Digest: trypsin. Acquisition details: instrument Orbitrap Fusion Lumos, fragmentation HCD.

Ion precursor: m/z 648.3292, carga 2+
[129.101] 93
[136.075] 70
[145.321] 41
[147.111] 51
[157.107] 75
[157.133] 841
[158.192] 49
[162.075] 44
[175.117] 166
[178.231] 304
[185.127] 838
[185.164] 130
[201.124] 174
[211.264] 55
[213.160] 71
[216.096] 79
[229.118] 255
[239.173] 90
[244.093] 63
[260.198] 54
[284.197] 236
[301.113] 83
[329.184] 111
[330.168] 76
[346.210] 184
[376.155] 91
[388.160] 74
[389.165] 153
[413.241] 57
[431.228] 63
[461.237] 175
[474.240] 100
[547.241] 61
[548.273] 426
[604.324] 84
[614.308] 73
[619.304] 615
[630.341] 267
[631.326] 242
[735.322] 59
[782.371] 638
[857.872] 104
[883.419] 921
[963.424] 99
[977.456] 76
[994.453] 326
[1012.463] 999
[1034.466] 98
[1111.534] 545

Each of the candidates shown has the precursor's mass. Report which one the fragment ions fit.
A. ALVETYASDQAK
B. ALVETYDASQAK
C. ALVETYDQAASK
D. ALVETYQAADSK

A (ALVETYASDQAK). Ion types: b and y; matched: 12 for A, 10 for B, 9 for C and 9 for D.

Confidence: 0.99
Fragment matches: y1-H2O (129.101), immonium Y (136.075), y1 (147.111), a2 (157.133), b2 (185.127), int LV-CO (185.164), y2-NH3 (201.124), int LV (213.160), int DQ-CO (216.096), int VE (229.118), int DQ (244.093), b3 (284.197), y3-NH3 (329.184), int VET (330.168), y3 (346.210), b4 (413.241), y4 (461.237), y5 (548.273), y6 (619.304), y7 (782.371), y8 (883.419), y9-H2O (994.453), y9 (1012.463), y10 (1111.534)